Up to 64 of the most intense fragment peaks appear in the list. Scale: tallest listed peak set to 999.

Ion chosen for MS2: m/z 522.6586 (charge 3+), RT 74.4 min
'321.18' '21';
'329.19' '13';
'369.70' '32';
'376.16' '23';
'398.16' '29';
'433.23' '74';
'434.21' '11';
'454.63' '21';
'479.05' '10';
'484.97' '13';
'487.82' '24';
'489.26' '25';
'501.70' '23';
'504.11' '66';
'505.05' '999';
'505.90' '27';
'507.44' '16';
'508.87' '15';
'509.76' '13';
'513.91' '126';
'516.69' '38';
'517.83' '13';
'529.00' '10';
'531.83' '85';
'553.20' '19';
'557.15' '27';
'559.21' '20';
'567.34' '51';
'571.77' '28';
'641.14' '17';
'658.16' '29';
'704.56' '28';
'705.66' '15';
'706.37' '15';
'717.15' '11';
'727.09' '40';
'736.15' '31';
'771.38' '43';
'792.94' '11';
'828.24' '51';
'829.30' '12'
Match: [+229.1629]-VMVVLGPHAGK[+229.1629] [99%]
Precursor error: +0.7 ppm
Matched intensity: 17%
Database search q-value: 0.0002
Protein: G-patch domain and KOW motifs-containing protein (Gpkow, Q56A08)
Taxon: Mus musculus
Neutral mass: 1564.954 Da
Stretches of unproven order: V1-V3, G6-H8
Fragment matches:
y1	376.16
y2	433.23
y6²⁺	398.16
b3	559.21
b4	658.16
b5	771.38
b8²⁺	531.83
b9²⁺	567.34
y2+i	434.21

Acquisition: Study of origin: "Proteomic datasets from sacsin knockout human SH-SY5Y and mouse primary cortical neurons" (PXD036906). In terms of species, the sample is from Mus musculus. Protease: trypsin. Dissociation method: CID. Expect fragment mass errors of up to 0.5 m/z.